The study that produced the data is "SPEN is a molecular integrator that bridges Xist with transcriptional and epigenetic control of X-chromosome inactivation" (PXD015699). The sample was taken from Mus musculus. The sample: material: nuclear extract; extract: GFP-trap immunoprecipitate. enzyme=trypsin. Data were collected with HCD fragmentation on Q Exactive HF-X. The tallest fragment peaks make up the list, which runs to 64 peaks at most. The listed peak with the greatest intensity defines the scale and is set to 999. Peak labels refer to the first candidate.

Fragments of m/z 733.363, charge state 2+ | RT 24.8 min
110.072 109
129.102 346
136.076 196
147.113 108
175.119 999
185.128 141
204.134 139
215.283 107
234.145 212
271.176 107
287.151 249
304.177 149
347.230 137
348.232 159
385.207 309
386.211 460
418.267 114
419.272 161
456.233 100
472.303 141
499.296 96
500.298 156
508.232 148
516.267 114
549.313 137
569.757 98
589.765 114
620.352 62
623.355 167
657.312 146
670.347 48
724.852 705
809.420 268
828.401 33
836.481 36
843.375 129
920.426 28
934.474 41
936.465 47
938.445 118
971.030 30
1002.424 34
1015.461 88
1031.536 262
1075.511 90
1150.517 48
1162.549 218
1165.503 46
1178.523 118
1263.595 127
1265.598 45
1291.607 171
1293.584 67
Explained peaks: 175.119 y1+, 623.355 y5+, 809.420 y7+, 1075.511 y9+, 1162.549 y10+, 304.177 b2+, 657.312 b5+, 843.375 b7+, 1015.461 b9+, 508.232 b9++, 1178.523 b10+, 589.765 b10++, 1291.607 b11+, 271.176 y2-NH3+, 287.151 b2-NH3+, 724.852 precursor-NH3++, 110.072 imm(H), 136.076 imm(Y)
Top hit: FRSHEGETAYIR
Certainty: 0.99
PTMs: none
Calculated mass: 1464.7110 Da
Backbone bonds with an ion: 7 of 11
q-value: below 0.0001
Source protein: Serine/arginine-rich splicing factor 1 (Srsf1, Q6PDM2)
Residues: 180-191
Protein's organism: Mus musculus
Precursor neutral mass: 1464.711 Da
Order not fixed by the main ion series: F1-R2, H4-E5, G6-E7, T8-A9